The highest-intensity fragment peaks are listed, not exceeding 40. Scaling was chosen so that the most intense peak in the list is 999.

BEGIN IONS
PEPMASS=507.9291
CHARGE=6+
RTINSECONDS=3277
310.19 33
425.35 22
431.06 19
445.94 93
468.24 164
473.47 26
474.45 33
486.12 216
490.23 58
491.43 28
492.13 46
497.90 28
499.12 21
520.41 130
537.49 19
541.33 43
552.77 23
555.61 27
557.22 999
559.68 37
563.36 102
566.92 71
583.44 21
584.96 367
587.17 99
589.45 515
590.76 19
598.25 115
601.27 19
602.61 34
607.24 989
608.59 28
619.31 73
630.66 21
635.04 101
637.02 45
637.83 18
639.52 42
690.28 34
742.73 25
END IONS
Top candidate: ITQFEAEFLDHVKGHQQEM[Oxidation]LTQIRK
Assignment confidence: 0.60
Observed mass: 3041.531 Da
Labelled peaks: b4 at 490.23; b13+++ at 520.41; b15+++ at 584.96; b5 at 619.31; b6 at 690.28

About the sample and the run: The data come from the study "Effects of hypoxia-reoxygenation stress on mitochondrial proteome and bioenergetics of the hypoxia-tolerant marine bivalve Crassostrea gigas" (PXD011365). The biological material was derived from Magallana gigas. The sample: material: gill mitochondria. The proteins were cleaved with trypsin. Peptides were fragmented with CID. Low-resolution MS/MS; allow 0.5 m/z on fragment masses.